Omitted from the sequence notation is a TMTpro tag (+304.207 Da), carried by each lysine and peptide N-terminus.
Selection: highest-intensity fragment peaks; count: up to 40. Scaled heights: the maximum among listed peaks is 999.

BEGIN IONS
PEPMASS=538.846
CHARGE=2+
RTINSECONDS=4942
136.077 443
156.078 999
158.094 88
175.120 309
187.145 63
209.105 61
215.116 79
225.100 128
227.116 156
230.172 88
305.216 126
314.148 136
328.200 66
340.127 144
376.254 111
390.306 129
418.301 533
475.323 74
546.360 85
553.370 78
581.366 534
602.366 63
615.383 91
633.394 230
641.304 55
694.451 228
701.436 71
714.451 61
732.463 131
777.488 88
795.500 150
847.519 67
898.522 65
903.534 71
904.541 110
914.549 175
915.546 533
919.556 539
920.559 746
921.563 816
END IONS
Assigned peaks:
| m/z | ion |
|---|---|
| 175.120 | y1 +R |
| 602.366 | y6 |
| 701.436 | y7 +V |
| 376.254 | b1 +A |
| 475.323 | b2 +V |
| 546.360 | b3 +A |
| 633.394 | b4 +S |
| 732.463 | b5 +V |
| 158.094 | y1-NH3 |
| 215.116 | y2-NH3 |
| 328.200 | y3-NH3 |
| 615.383 | b4-H2O |
| 714.451 | b5-H2O |
| 305.216 | whole tag |
Leading candidate: AVASVLGR
ID confidence: 99%
Bonds covered: 6 of 7
Species: Mus musculus
Residues whose order the peaks leave open: L6-G7

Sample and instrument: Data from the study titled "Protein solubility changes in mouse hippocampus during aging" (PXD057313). Organism of origin: Mus musculus. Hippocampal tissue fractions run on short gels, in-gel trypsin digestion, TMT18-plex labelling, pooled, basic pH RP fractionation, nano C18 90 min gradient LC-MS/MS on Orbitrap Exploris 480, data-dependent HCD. Recorded for this sample: run type: fraction series; material: hippocampus; fraction: 6. Proteins were digested with trypsin. Instrument used: Orbitrap Exploris 480. Fragmentation used: HCD.